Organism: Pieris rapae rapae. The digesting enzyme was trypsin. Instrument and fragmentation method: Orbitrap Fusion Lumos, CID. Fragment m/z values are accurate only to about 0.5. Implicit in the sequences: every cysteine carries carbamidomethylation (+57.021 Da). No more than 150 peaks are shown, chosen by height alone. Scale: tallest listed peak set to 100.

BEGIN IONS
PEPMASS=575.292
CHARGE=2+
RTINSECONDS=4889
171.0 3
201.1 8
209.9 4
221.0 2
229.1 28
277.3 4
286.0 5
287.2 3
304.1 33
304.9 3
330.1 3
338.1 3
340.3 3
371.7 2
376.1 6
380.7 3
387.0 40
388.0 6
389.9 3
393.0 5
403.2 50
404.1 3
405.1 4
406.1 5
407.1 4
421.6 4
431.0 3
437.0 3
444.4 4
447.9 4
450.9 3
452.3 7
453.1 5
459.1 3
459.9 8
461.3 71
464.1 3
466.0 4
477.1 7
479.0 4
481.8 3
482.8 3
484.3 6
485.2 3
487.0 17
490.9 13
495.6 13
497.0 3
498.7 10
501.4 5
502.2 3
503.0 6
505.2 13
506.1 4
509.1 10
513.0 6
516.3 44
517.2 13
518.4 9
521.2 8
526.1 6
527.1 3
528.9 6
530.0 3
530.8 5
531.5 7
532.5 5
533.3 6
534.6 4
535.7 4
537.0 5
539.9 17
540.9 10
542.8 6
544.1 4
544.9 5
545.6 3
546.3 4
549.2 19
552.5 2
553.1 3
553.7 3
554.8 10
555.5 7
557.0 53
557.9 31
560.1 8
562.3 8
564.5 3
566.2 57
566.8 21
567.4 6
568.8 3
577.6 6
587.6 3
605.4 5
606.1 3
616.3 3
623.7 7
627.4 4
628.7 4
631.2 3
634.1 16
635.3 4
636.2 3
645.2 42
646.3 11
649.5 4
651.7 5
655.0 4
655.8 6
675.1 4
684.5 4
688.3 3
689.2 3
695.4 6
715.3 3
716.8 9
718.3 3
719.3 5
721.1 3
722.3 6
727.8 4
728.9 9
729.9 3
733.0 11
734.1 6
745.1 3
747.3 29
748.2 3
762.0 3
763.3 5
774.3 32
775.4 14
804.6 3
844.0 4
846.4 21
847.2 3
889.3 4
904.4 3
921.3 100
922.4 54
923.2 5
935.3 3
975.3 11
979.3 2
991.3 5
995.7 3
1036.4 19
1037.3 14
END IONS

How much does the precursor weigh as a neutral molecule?
1148.569 Da. Working: subtract the proton mass 1.00728 from the m/z, then multiply by 2.

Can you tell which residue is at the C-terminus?
R (arginine).

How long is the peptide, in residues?
9 residues in total.

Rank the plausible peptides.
{"IDFEELVER": "99%"}

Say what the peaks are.
304.1 → y2
403.2 → y3
516.3 → y4
645.2 → y5
774.3 → y6
921.3 → y7
461.3 → y7 2+
1036.4 → y8
229.1 → b2
376.1 → b3
505.2 → b4
634.1 → b5
747.3 → b6
846.4 → b7
975.3 → b8
201.1 → a2
566.2 → parent-H2O 2+
404.1 → y3 iso1
506.1 → b4 iso1
517.2 → y4 iso1
635.3 → b5 iso1
646.3 → y5 iso1
748.2 → b6 iso1
775.4 → y6 iso1
847.2 → b7 iso1
922.4 → y7 iso1
1037.3 → y8 iso1